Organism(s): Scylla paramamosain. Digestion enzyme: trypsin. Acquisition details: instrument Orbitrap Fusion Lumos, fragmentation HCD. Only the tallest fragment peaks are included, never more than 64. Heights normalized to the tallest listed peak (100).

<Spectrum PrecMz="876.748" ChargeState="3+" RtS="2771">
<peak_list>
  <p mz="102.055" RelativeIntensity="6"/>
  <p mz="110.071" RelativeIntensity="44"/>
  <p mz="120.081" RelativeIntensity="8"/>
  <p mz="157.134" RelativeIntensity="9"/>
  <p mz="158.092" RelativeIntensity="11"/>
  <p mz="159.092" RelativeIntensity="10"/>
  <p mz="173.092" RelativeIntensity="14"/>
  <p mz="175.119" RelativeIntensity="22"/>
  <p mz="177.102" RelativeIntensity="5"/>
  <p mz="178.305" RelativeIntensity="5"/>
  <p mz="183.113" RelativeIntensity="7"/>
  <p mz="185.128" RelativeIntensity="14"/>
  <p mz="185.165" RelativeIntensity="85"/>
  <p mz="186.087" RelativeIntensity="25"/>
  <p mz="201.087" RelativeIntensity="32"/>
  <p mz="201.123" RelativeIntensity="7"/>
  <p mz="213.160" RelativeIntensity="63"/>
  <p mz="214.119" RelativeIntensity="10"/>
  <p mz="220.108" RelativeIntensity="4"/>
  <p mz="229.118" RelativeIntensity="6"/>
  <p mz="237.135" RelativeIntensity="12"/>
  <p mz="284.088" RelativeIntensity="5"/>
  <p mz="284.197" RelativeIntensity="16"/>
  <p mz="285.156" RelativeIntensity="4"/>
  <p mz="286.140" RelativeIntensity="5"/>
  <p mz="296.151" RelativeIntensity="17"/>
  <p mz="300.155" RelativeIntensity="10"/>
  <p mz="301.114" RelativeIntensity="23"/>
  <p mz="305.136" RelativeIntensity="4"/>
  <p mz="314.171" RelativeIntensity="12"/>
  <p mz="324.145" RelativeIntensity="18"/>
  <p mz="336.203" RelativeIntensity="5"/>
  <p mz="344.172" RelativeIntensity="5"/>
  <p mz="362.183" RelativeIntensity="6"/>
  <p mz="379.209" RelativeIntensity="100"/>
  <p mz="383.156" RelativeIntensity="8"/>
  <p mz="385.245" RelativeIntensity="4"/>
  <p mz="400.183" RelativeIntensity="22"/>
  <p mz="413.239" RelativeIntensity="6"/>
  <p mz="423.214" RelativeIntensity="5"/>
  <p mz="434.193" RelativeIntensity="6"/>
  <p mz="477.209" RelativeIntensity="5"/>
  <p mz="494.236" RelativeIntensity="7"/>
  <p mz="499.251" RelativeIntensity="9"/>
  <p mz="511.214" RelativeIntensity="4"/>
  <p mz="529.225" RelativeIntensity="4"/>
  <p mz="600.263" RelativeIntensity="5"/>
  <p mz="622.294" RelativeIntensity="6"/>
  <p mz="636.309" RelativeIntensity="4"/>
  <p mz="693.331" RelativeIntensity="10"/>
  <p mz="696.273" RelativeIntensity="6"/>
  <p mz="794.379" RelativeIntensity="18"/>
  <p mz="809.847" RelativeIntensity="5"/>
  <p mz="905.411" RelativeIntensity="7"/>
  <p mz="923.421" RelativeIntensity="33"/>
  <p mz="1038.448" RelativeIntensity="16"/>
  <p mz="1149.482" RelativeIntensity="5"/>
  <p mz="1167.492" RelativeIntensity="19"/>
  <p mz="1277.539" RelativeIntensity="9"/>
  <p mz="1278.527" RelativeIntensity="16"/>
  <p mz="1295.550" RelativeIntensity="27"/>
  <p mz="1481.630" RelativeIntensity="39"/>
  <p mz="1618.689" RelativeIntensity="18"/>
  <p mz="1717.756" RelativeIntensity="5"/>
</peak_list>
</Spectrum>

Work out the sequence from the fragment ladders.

With m/z 876.748 and charge 3+, the precursor has a neutral mass of 2627.222 Da.

y ladder from the C-terminus, baseline water + proton = 19.018:
y1 175.119: +156.101 = R
y3 379.209: +204.090 = a mass that would fit F + G
y4 494.236: +115.027 = D
y5 622.294: +128.058 = Q
y6 693.331: +71.037 = A
y7 794.379: +101.048 = T
y8 923.421: +129.042 = E
y9 1038.448: +115.027 = D
y10 1167.492: +129.044 = E
y11 1295.550: +128.058 = Q
y12 1481.630: +186.080 = W
y13 1618.689: +137.059 = H
y14 1717.756: +99.067 = V
MH+ - last y ion: 910.47 = a gap (residues unknown)

b series, reading in from the N-terminus, initial value a proton (1.007):
b2 213.160: +212.153 = a mass that would fit L/I + V
b3 284.197: +71.037 = A
b4 413.239: +129.042 = E

Between the cleavages of b 413.239 and y 1717.756, by the precursor mass: 498.24 = a gap (residues unknown)

Result: <212.153>AE<498.24>VHWQEDETAQD<204.090>R, incomplete where a mass is shown.

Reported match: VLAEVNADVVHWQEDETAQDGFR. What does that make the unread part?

The gap of 212.153 is VL, calculated 212.152.
The gap of 498.24 is VNADV, calculated 498.244.
The gap of 204.090 is GF, calculated 204.090.
Whole peptide: calculated 2627.225 Da, measured 2627.222.

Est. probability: 0.99
Peak identities: Imm-E 102.055, Imm-H 110.071, Imm-F 120.081, int(LA-CO) 157.134, y1-NH3 158.092, Imm-W 159.092, int(TA) 173.092, y1 175.119, int(LA) 185.128, a2 185.165, int(NA) 186.087, int(AE) 201.087, int(EV-CO) 201.123, b2 213.160, int(VN) 214.119, int(EV) 229.118, int(VH) 237.135, b3 284.197, int(VNA) 285.156, int(ADV) 286.140, int(HW-CO) 296.151, int(AEV) 300.155, int(NAD) 301.114, int(LAE) 314.171, int(HW) 324.145, int(VVH) 336.203, y3-NH3 362.183, y3 379.209, a4 385.245, int(VNAD) 400.183, b4 413.239, int(VHW) 423.214, y4-NH3 477.209, y4 494.236, y9-NH3++ 511.214, y5 622.294, y6 693.331, y7 794.379, y13++ 809.847, y8-H2O 905.411, y8 923.421, y9 1038.448, y10-H2O 1149.482, y10 1167.492, y11-H2O 1277.539, y11-NH3 1278.527, y11 1295.550, y12 1481.630, y13 1618.689, y14 1717.756